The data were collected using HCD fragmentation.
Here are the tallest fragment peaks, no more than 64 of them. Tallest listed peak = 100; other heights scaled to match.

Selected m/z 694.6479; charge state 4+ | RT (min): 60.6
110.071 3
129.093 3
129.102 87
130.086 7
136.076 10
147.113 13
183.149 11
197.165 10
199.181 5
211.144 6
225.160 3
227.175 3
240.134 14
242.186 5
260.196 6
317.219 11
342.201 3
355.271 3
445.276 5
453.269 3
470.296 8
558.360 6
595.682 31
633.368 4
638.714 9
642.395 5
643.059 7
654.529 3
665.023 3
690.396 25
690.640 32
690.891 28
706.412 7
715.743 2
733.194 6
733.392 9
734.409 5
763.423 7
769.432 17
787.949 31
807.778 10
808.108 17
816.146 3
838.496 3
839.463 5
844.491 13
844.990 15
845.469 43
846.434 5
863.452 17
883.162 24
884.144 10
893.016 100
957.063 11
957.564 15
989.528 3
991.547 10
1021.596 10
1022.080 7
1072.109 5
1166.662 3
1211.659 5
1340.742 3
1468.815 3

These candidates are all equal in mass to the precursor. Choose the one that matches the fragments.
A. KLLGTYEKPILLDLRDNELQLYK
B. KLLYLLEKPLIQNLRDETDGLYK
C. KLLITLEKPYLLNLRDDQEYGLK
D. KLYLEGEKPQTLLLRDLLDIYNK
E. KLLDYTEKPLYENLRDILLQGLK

E

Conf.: very strong, 99%
Ions assigned:
147.113: y1
260.196: y2
317.219: y3
445.276: y4
558.360: y5
706.412: y12(2+)
787.949: y13(2+)
844.491: y14(2+)
893.016: y15(2+)
595.682: y15(3+)
957.063: y16(2+)
1072.109: y18(2+)
769.432: y19(3+)
807.778: y20(3+)
845.469: y21(3+)
883.162: y22(3+)
242.186: b2
355.271: b3
470.296: b4
734.409: b6
863.452: b7
991.547: b8
839.463: b21(3+)
129.102: y1-18
130.086: y1-17
225.160: b2-17
453.269: b4-17
690.396: precursor-17(4+)
183.149: internal PL-28
199.181: internal LL-28
211.144: internal PL
227.175: internal LL
342.201: internal LLD
136.076: imm Y
808.108: y20(3+) M+1
844.990: y14(2+) M+1
957.564: y16(2+) M+1